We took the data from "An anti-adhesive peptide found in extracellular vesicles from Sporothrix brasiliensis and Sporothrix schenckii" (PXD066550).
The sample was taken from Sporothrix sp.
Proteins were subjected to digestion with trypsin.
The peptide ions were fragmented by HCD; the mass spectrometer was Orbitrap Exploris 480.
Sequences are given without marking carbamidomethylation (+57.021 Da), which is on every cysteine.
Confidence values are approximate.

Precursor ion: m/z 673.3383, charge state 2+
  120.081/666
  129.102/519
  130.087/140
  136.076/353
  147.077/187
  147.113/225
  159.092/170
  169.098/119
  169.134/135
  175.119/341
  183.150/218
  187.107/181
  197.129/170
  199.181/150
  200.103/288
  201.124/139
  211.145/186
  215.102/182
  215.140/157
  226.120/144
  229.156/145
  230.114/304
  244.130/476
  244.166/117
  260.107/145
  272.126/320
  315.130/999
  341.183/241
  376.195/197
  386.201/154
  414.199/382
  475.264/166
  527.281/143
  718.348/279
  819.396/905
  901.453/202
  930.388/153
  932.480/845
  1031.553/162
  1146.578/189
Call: [+43.0058]-GVDVITNEVSNR
ID confidence: 85%
Close rivals: anything else (15%)
Modifications: carbamylation on the N-terminus | Intensity explained: 52% | Cleavages seen: 8 of 11 | Neutral mass: 1344.662 Da | Residues the ladder does not order: G1-V2, N7-E8, S10-N11
Marked peaks:
- int(VS-H2O), 169.098
- y1, 175.119
- int(VS), 187.107
- int(IT-H2O), 197.129
- b2, 200.103
- int(VD), 215.102
- int(IT), 215.140
- b3, 315.130
- y3, 376.195
- a4, 386.201
- b4, 414.199
- y4, 475.264
- b5, 527.281
- y6, 718.348
- y7, 819.396
- y8, 932.480
- y9, 1031.553
- y10, 1146.578